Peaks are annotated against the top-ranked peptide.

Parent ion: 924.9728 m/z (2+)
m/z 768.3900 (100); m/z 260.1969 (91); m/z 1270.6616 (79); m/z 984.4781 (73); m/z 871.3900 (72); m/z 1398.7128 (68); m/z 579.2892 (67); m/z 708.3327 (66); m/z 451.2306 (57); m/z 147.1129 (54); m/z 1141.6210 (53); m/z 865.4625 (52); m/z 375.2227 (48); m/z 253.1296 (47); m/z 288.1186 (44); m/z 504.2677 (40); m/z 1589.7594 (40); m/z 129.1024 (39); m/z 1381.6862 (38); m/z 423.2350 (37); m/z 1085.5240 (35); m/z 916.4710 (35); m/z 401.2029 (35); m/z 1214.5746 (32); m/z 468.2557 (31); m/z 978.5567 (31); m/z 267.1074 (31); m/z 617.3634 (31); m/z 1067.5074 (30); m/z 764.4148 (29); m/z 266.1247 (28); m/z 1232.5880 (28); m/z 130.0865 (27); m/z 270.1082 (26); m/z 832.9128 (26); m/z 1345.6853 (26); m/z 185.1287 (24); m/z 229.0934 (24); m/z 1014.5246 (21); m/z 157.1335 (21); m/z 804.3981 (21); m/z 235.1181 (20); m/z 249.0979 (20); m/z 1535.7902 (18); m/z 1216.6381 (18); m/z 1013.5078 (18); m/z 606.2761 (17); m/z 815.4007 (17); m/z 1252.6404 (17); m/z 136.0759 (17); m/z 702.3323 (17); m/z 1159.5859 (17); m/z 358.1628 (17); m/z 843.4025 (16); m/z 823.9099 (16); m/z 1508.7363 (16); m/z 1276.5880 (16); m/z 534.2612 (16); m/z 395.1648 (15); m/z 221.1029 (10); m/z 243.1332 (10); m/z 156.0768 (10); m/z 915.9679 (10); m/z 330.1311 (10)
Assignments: y_1 at 147.1129 | y_2 at 260.1969 | y_3 at 375.2227 | y_4 at 504.2677 | y_6 at 764.4148 | y_7 at 865.4625 | y_8 at 978.5567 | y_9 at 1141.6210 | y_10 at 1270.6616 | y_11 at 1398.7128 | y_12 at 1535.7902 | y_12++ at 768.3900 | y_13++ at 832.9128 | b_2 at 185.1287 | b_4 at 451.2306 | b_5 at 579.2892 | b_6 at 708.3327 | b_7 at 871.3900 | b_8 at 984.4781 | b_9 at 1085.5240 | b_10 at 1232.5880 | b_11 at 1345.6853 | b_13 at 1589.7594 | y_1-H2O at 129.1024 | y_1-NH3 at 130.0865 | y_10-H2O at 1252.6404 | y_11-NH3 at 1381.6862 | y_13-H2O++ at 823.9099 | b_9-H2O at 1067.5074 | b_9-H2O++ at 534.2612 | b_10-H2O at 1214.5746 | b_14-NH3++ at 843.4025 | a_2 at 157.1335 | a_4 at 423.2350 | p-H2O++ at 915.9679 | p-NH3++ at 916.4710 | internal LE at 243.1332 | internal EH-H2O at 249.0979 | internal HQ at 266.1247 | internal EH at 267.1074 | internal LED at 358.1628 | internal EHQ at 395.1648 | immonium Y at 136.0759
Possible peptides: {"ALEHQEYITFLEDLK": "99%"}
Modified residues: none
Elemental formula: C85H129N19O27
Calculated mass: 1847.9305 Da
Precursor mass error: +0.3 ppm
Intensity explained: 78%
Precursor neutral mass: 1847.931 Da

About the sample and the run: Taxonomy: Homo sapiens. Sample details: run type: fraction series; strain: Hep3B; material: cells; health: hepatocellular carcinoma; method: Q Exactive, data-dependent LC-MS/MS; fraction: fraction 6. Peptide fragmentation: HCD.